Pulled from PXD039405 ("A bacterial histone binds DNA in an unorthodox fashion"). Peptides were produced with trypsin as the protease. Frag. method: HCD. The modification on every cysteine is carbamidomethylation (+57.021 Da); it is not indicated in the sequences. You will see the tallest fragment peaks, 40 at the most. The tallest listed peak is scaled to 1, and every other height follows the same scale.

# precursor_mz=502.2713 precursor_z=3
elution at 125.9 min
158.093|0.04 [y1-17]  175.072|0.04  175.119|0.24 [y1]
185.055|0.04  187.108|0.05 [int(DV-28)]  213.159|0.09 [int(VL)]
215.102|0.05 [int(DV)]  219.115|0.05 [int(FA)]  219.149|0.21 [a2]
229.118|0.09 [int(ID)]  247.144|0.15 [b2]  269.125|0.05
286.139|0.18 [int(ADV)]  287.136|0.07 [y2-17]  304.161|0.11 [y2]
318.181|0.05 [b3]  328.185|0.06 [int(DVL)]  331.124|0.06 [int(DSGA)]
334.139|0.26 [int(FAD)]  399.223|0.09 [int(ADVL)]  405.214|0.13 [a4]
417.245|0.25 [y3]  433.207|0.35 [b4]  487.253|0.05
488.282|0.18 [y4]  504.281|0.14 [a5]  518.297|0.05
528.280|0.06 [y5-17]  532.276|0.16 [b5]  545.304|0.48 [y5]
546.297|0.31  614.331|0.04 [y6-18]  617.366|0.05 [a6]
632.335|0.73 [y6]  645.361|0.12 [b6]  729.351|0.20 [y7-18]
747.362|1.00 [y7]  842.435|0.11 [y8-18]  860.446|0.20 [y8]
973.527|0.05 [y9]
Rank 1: VFADVLIDSGALER
Probability correct: 99%
Modified residues: none; Chemical formula: C67H109N17O22; Precursor error: -0.8 ppm; Intensity explained: 92%; Bond coverage: 12 of 13; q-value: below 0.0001